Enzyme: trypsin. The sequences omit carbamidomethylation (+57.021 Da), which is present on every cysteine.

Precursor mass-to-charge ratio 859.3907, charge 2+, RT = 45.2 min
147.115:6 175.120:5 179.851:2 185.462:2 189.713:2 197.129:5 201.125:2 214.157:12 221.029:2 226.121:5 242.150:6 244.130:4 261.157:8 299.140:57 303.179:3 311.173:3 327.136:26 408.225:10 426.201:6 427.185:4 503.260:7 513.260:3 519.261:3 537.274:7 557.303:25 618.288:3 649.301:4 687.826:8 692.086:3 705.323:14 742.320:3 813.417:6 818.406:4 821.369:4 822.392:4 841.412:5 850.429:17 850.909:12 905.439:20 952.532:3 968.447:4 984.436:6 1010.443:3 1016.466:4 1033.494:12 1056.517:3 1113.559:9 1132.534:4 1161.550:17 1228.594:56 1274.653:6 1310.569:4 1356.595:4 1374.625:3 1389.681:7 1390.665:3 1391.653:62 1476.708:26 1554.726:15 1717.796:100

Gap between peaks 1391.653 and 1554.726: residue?
Measured gap 163.073 versus residue mass 163.063: a match to tyrosine (Y).

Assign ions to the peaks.
147.115  y1
244.130  y2-17
261.157  y2
299.140  a2
327.136  b2
408.225  y3
519.261  y4-18
537.274  y4
687.826  y11-17(2+)
813.417  y6
1113.559  y9
1228.594  y10
1310.569  b10
1374.625  y11-17
1391.653  y11
1554.726  y12

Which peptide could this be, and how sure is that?
YYYDGKDYIEFNK, secure

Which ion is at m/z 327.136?
The annotation at m/z 327.136 is b2, which stands for the first 2 residues (YY), charge 1+.

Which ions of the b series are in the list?
b2 and b10.

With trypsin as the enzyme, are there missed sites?
Yes, 1; the enzyme did not cut after K6.